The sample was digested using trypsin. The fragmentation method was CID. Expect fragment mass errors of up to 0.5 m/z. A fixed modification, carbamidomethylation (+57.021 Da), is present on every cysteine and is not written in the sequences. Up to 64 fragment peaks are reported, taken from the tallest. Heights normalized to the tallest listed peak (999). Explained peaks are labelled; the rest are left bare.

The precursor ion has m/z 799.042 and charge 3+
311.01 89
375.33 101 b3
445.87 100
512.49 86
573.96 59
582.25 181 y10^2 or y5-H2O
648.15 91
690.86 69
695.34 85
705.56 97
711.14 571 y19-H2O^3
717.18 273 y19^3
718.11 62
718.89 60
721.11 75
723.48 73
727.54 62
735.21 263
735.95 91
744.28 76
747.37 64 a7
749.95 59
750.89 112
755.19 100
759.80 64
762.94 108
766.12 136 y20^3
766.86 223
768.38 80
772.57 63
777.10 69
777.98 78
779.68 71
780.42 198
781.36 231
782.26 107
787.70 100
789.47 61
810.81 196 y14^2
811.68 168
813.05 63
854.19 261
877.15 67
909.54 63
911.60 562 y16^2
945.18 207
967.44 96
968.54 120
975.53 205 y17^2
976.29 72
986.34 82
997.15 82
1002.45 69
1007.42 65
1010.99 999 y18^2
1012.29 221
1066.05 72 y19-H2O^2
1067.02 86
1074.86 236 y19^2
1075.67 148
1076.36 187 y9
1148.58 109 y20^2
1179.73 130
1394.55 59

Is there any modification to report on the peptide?
No modifications to list.

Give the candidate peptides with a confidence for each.
VFQAQNSDVQDSPQHNPEQAR
Match confidence: firm

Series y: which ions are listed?
y9, y14, y16, y17, y18, y19 and y20.

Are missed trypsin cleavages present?
Count: 0.